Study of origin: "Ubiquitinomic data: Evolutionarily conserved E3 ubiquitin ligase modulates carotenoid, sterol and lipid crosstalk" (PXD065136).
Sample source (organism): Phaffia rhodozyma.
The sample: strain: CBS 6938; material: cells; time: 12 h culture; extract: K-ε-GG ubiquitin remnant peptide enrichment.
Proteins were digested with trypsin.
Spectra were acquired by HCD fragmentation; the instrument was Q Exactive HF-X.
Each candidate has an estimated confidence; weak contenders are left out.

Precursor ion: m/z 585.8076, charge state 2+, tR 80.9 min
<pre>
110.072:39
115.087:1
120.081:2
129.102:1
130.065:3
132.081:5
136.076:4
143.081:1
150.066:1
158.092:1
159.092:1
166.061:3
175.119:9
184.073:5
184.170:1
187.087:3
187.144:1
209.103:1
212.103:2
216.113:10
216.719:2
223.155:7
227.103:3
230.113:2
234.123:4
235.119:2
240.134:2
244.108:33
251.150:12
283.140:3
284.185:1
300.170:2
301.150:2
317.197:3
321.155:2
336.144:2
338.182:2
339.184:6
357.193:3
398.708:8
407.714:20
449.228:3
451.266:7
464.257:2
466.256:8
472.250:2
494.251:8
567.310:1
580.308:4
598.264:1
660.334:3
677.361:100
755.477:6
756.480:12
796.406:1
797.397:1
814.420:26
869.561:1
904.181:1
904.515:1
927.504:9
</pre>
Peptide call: GWLHPEIYR
Probability: 99%
Could also be: none close
PTMs: none
Elemental formula: C56H79N15O13
Calculated mass: 1169.5982 Da
Matched intensity: 81%
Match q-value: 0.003
Precursor neutral mass: 1169.601 Da
Peptide ends: one end was not made by the enzyme
Residues whose order the peaks leave open: G1-W2
Matched peaks: immonium H 110.072, immonium Y 136.076, y1-NH3 158.092, immonium W 159.092, y1 175.119, a2 216.113, internal LH-CO 223.155, internal PE 227.103, internal HP 235.119, b2 244.108, internal LH 251.150, internal WL 300.170, y2-NH3 321.155, y2 338.182, y5 2+ 339.184, b3 357.193, y6-H2O 2+ 398.708, y6 2+ 407.714, y3 451.266, y7 2+ 464.257, a4 466.256, b4 494.251, y4 580.308, y5-NH3 660.334, y5 677.361, y6-H2O 796.406, y6-NH3 797.397, y6 814.420, y7 927.504